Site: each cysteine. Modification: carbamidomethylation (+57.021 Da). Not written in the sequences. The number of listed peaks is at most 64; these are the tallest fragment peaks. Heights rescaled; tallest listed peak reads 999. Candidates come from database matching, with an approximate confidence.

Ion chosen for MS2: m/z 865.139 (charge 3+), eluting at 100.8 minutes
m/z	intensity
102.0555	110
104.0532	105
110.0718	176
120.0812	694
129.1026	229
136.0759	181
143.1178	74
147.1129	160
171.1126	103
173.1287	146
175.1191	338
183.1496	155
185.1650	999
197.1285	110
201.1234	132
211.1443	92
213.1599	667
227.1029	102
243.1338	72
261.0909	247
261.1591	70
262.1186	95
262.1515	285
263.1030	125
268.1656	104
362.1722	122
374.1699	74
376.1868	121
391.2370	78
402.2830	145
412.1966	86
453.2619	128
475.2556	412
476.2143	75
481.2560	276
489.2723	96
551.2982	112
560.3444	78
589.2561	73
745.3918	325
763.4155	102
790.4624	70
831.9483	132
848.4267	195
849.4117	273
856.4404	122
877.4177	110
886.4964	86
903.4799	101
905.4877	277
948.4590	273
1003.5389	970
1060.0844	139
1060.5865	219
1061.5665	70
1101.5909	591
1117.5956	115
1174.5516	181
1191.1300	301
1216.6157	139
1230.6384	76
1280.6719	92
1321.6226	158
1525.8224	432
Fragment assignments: y1 = 175.1191 | y3 = 402.2830 | y10 = 1101.5909 | y10++ = 551.2982 | y11 = 1216.6157 | y14 = 1525.8224 | y14++ = 763.4155 | y15++ = 831.9483 | y16++ = 905.4877 | y18++ = 1003.5389 | y19++ = 1060.0844 | y20++ = 1117.5956 | y21++ = 1191.1300 | b2 = 213.1599 | b4 = 475.2556 | a2 = 185.1650 | int IP-CO = 183.1496 | int PV = 197.1285 | int IP = 211.1443 | int EL = 243.1338 | int FD = 263.1030 | int VFD = 362.1722 | int FDI = 376.1868 | int PVFH = 481.2560 | imm(E) = 102.0555 | imm(H) = 110.0718 | imm(F) = 120.0812 | y19++ 13C = 1060.5865
Proposed peptide: LVFDIPVFHPLVDPTSGELDVKR, very strong, 99%
Formula: C121H189N29O34
Protein match: AKT-interacting protein (AKTIP, Q9H8T0)

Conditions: Organism: Homo sapiens. Recorded for this sample: material: bladder tissue; method: LC-MS/MS, Q Exactive HF. The peptides come from proteins digested with trypsin. The data were collected using HCD fragmentation.